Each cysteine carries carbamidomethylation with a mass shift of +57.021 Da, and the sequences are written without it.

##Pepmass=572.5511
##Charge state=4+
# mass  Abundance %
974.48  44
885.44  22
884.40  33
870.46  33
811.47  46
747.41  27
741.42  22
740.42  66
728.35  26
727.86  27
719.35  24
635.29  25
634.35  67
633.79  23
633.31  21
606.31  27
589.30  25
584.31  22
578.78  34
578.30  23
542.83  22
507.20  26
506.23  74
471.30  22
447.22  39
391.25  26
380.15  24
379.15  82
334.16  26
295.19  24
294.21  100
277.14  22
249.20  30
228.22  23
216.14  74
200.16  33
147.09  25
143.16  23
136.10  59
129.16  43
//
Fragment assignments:
  147.09 y1 +K
  294.21 y2 +F
  506.23 y4 +PD
  634.35 y5 +K
  747.41 y6 +I
  884.40 y7 +H
  542.83 y9(2+) +SL
  578.78 y10(2+) +A
  727.86 y13(2+) +GNQ
  216.14 b2 +TN
  379.15 b3 +Y
  606.31 b5 +IN
  719.35 b6 +I
  129.16 y1-H2O
  277.14 y2-NH3
  391.25 y3-H2O
  633.31 y11-H2O(2+)
  589.30 b5-NH3
  136.10 imm Y
  380.15 b3 isotope
  507.20 y4 isotope
  635.29 y5 isotope
  885.44 y7 isotope
Peptide candidates: {"TNYININGNQASLHIKPDFK": "secure, 99%"}
Share of listed intensity explained: 63%; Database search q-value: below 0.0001

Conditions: Sample organism: Trichodesmium erythraeum IMS101. Conditions of this sample: strain: IMS101. Protease: trypsin. Instrument | Orbitrap Fusion. Expect fragment mass errors of up to 0.5 m/z.